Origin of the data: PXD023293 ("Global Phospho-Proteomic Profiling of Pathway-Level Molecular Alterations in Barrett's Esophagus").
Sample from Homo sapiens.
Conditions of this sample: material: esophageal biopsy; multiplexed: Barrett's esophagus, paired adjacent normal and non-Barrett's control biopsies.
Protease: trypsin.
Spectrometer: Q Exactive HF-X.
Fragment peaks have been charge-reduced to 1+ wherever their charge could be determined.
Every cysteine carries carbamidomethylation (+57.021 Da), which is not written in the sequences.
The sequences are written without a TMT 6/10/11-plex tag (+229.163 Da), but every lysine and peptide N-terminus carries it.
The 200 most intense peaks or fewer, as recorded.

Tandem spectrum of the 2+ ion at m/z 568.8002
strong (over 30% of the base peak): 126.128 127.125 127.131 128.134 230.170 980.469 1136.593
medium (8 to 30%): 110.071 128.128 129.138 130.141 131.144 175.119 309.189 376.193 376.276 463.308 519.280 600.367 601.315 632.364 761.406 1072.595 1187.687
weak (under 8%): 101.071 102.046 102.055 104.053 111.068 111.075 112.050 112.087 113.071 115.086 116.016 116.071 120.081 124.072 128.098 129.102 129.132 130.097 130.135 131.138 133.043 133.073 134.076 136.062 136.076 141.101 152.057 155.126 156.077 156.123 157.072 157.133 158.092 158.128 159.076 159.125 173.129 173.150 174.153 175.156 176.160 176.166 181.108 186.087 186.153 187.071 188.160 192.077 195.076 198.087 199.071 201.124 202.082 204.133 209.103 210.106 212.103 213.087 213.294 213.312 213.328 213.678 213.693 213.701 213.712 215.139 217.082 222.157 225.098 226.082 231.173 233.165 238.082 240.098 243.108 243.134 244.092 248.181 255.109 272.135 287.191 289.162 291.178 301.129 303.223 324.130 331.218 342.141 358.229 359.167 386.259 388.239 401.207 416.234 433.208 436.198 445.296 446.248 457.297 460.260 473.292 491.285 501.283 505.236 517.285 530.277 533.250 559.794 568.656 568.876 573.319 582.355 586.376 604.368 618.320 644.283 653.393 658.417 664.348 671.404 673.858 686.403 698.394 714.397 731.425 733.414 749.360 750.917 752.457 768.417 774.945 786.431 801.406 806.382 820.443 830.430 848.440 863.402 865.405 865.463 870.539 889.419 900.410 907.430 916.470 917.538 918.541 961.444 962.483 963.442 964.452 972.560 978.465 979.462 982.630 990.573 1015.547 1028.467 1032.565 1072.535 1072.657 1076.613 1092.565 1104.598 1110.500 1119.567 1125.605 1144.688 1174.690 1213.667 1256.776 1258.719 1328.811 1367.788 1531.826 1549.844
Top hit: TGMIESNR
P(correct): 0.99
Mods: only the fixed ones; Calculated monoisotopic mass: 1135.5858 Da; Share of listed intensity explained: 57%; Backbone bonds with an ion: 7 of 7; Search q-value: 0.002; Source protein: Disks large homolog 3 (DLG3, Q92796); Location: 584-591; Organism: Homo sapiens; Neutral mass: 1135.586 Da; Residues the ladder does not order: none
What each peak is:
m/z 102.06: imm. E
m/z 104.05: imm. M
m/z 112.09: imm. R-NH3
m/z 126.13: tag reporter
m/z 127.13: tag reporter
m/z 127.13: tag reporter
m/z 128.13: tag reporter
m/z 128.13: tag reporter
m/z 129.13: tag reporter
m/z 129.14: tag reporter
m/z 130.14: tag reporter
m/z 130.14: tag reporter
m/z 131.14: tag reporter
m/z 131.14: tag reporter
m/z 158.09: y1-NH3
m/z 175.12: y1
m/z 230.17: whole tag
m/z 231.17: whole tag isotope
m/z 272.14: y2-NH3
m/z 289.16: y2
m/z 303.22: a1
m/z 331.22: b1
m/z 359.17: y3-NH3
m/z 376.19: y3
m/z 388.24: b2
m/z 491.29: a3
m/z 505.24: y4
m/z 519.28: b3
m/z 559.79: parent-H2O^2
m/z 604.37: a4
m/z 618.32: y5
m/z 632.36: b4
m/z 733.41: a5
m/z 749.36: y6
m/z 761.41: b5
m/z 806.38: y7
m/z 820.44: a6
m/z 830.43: b6-H2O
m/z 848.44: b6
m/z 962.48: b7
m/z 1136.59: parent